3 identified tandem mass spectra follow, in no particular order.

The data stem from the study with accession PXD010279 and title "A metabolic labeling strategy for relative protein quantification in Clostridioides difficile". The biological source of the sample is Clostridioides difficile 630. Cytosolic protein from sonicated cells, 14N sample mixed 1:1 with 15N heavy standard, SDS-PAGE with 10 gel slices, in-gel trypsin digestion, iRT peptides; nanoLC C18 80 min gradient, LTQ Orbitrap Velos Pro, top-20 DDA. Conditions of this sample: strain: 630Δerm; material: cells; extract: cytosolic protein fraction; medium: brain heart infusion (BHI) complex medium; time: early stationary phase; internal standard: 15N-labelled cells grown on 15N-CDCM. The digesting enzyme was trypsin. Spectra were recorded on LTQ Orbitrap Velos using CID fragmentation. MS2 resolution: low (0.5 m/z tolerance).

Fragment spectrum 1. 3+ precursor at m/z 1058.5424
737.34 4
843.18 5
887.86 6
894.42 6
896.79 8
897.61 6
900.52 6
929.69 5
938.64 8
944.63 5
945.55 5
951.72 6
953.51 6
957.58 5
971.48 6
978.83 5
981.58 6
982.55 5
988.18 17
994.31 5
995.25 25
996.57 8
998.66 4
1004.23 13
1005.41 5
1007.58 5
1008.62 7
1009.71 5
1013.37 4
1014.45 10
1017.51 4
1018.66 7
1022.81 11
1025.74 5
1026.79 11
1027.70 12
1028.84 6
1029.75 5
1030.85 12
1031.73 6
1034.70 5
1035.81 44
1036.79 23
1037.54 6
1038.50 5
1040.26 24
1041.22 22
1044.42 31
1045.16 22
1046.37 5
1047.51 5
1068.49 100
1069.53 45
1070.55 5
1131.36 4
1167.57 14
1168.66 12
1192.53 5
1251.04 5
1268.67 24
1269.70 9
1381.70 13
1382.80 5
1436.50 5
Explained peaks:
737.34 → y6
900.52 → y7 +Y
971.48 → y8 +A
1068.49 → y9 +P
1167.57 → y10 +V
1268.67 → y11 +T
1381.70 → y12 +I
894.42 → b8
1007.58 → b9 +L
1192.53 → b11 +GQ
1004.23 → b19^2+
995.25 → b19-18^2+
1044.42 → b20-18^2+
1069.53 → y9 iso1
1168.66 → y10 iso1
1269.70 → y11 iso1
1382.80 → y12 iso1
Matches:
1) LKSDAESYLGQTVTEAVITVPAYFTDAQR [90%]

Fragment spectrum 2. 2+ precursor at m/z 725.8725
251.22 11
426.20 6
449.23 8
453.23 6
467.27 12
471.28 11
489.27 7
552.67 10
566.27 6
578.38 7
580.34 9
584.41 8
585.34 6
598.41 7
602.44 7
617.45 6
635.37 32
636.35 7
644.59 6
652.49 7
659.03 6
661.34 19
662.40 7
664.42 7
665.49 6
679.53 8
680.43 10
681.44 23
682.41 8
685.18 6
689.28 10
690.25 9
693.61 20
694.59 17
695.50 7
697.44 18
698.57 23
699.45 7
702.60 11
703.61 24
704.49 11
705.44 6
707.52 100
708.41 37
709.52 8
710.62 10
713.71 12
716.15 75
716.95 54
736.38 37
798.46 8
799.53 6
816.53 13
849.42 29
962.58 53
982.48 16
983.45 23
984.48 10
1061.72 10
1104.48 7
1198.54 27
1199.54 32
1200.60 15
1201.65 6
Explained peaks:
449.23 → y5
578.38 → y6 +E
635.37 → y7 +G
736.38 → y8 +T
849.42 → y9 +I
962.58 → y10 +L
1061.72 → y11 +V
489.27 → b5
602.44 → b6 +L
816.53 → b8 +IT
617.45 → y7-18
471.28 → b5-18
584.41 → b6-18
697.44 → b7-18
798.46 → b8-18
636.35 → y7 iso1
Matches:
1) SNSTVLITGESGTGK [99%]

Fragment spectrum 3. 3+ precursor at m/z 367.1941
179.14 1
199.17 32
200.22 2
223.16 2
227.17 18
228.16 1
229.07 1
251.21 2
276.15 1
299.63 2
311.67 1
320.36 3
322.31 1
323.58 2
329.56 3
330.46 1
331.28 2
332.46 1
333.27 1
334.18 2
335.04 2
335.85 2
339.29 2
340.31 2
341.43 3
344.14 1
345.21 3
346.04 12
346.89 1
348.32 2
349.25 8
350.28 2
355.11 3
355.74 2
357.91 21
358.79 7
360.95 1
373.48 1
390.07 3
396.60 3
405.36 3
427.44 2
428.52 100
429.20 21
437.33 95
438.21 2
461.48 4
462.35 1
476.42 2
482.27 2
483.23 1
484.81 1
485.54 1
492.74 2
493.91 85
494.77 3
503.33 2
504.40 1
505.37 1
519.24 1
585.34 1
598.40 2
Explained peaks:
390.07 → y3 +NTR
299.63 → y5^2+ +HA
437.33 → y7^2+ +QM(ox)
493.91 → y8^2+ +L
227.17 → b2 +IL
355.11 → b3 +Q
320.36 → b5^2+ +M(ox)H
199.17 → a2
Matches:
1) ILQM(ox)HANTR [99%]